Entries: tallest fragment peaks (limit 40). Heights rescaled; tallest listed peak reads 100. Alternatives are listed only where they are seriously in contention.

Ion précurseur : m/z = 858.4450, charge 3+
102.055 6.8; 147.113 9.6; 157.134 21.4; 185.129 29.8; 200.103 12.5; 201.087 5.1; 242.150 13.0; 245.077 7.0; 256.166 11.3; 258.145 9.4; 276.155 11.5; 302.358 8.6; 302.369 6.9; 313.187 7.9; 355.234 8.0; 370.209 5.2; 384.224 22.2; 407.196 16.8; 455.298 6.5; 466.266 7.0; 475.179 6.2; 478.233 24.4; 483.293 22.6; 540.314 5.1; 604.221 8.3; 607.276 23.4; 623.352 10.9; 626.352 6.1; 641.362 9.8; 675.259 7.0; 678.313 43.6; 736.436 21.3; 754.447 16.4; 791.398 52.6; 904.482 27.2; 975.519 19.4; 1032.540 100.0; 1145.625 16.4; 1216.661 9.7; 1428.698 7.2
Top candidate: AIAQVGTISANSDEAIGAIIAEAMEK
Reliability: 0.99
Elemental formula: C109H185N29O40S
Theoretical neutral mass: 2572.3054 Da
Error: +3.0 ppm
Matched intensity: 93%
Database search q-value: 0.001
Measured neutral mass: 2572.313 Da
Interpreted peaks:
imm(E) 102.055
y1 147.113
a2 157.134
b2 185.129
int(AQ) 200.103
int(EA) 201.087
int(AIG) 242.150
int(DE) 245.077
b3 256.166
y2-H2O 258.145
y2 276.155
int(IAQ) 313.187
int(IGAI) 355.234
b4 384.224
y3 407.196
a5 455.298
b5-NH3 466.266
y4 478.233
b5 483.293
b6 540.314
y5 607.276
b7-H2O 623.352
b7 641.362
y6 678.313
b8-H2O 736.436
b8 754.447
y7 791.398
y8 904.482
y9 975.519
y10 1032.540
y11 1145.625
y12 1216.661
b15 1428.698

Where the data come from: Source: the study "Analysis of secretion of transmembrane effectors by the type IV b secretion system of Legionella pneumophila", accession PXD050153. Sample source (organism): Legionella pneumophila. Enzyme: trypsin. The measurements used Q Exactive as the mass spectrometer and HCD for fragmentation.